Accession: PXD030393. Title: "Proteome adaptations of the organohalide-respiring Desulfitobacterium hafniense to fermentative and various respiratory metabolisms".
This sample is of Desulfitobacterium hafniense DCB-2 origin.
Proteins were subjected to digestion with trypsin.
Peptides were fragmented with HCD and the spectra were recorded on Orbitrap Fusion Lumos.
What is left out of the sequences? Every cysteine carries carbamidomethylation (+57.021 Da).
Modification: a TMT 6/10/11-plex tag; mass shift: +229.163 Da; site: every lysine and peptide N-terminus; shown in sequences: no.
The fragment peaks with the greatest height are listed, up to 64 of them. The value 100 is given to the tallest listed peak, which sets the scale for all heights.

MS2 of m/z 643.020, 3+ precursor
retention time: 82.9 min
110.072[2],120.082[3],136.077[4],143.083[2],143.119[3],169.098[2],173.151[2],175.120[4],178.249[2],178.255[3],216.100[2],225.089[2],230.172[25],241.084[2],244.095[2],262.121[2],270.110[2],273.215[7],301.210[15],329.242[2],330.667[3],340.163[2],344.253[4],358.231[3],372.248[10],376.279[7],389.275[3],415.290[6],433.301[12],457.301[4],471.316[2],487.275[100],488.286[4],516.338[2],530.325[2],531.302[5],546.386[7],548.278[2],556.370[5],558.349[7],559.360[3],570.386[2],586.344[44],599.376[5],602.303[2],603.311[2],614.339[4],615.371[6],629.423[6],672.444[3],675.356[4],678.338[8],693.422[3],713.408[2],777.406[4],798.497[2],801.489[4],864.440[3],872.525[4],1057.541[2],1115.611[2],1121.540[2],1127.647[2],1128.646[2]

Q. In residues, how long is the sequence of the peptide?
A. It contains 13 residues.

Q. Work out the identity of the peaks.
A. {"376.279": "y1 +K", "433.301": "y2 +G", "546.386": "y3 +L", "693.422": "y4 +M[Oxidation]", "301.210": "b1 +A", "531.302": "b3 +TE", "678.338": "b4 +M[Oxidation]", "777.406": "b5 +V", "864.440": "b6 +S", "1121.540": "b8 +QE", "415.290": "y2-H2O", "629.423": "y4-CH4SO", "614.339": "b4-CH4SO", "713.408": "b5-CH4SO", "1057.541": "b8-CH4SO", "273.215": "a1", "230.172": "intact tag"}

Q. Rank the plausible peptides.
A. ATEM[Oxidation]VSQEIM[Oxidation]LGK (prob. 99%)

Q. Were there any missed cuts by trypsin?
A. None were missed.